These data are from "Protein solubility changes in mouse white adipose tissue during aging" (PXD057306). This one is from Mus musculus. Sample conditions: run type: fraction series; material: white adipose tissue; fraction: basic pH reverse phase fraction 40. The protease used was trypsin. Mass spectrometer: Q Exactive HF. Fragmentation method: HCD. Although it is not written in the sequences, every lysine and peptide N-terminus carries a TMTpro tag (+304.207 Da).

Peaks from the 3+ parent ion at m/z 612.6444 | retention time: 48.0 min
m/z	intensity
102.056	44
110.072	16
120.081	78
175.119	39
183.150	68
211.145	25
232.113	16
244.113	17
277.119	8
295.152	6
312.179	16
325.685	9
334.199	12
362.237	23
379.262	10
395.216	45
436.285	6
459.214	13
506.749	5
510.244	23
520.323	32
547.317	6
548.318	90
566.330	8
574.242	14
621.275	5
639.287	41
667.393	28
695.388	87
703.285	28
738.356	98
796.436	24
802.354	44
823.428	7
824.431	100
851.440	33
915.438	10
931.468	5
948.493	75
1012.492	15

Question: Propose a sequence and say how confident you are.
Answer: GWFEPIVEDM[+15.9949]HR
Estimated probability: 99%
Other candidates: none

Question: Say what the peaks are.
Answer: 102.056 -> E immonium | 110.072 -> H immonium | 120.081 -> F immonium | 175.119 -> y1 | 183.150 -> int(PI-28) | 211.145 -> int(PI) | 277.119 -> int(FE) | 295.152 -> y2-17 | 312.179 -> y2 | 362.237 -> b1 | 395.216 -> y3-64 | 459.214 -> y3 | 506.749 -> y8^2 | 510.244 -> y4-64 | 520.323 -> a2 | 548.318 -> b2 | 574.242 -> y4 | 639.287 -> y5-64 | 667.393 -> a3 | 695.388 -> b3 | 703.285 -> y5 | 738.356 -> y6-64 | 796.436 -> a4 | 802.354 -> y6 | 824.431 -> b4 | 851.440 -> y7-64 | 915.438 -> y7 | 948.493 -> y8-64 | 1012.492 -> y8

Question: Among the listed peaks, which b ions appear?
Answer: b1, b2, b3 and b4.

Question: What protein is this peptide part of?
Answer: Apolipoprotein E (Apoe, P08226), residues 273 to 284.